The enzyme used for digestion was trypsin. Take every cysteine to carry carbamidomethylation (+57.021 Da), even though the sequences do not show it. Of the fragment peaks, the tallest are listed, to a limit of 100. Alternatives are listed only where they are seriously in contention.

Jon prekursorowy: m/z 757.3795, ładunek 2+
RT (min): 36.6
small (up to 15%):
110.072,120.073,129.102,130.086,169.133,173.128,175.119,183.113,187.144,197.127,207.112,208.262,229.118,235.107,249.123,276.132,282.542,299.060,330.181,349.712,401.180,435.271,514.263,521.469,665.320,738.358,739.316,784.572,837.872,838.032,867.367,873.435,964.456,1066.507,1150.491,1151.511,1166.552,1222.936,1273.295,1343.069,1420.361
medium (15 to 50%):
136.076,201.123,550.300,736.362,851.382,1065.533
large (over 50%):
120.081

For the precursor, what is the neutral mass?
The neutral mass is 1512.744 Da, from (m/z − 1.00728) × 2.

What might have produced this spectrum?
LSFTTIDAN(+0.98)DFLR [very high, 99%]

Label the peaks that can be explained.
- y_1, 175.119
- y_3, 435.271
- y_5, 665.320
- y_6, 736.362
- y_7, 851.382
- y_9, 1065.533
- y_10, 1166.552
- b_2, 201.123
- b_5, 550.300
- b_9, 964.456
- b_2-H2O, 183.113
- b_3-H2O, 330.181
- a_2, 173.128
- internal-SF-CO, 207.112
- internal-ID, 229.118
- internal-SF, 235.107
- internal-FT, 249.123
- immonium F, 120.081

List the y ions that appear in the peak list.
y1, y3, y5, y6, y7, y9 and y10.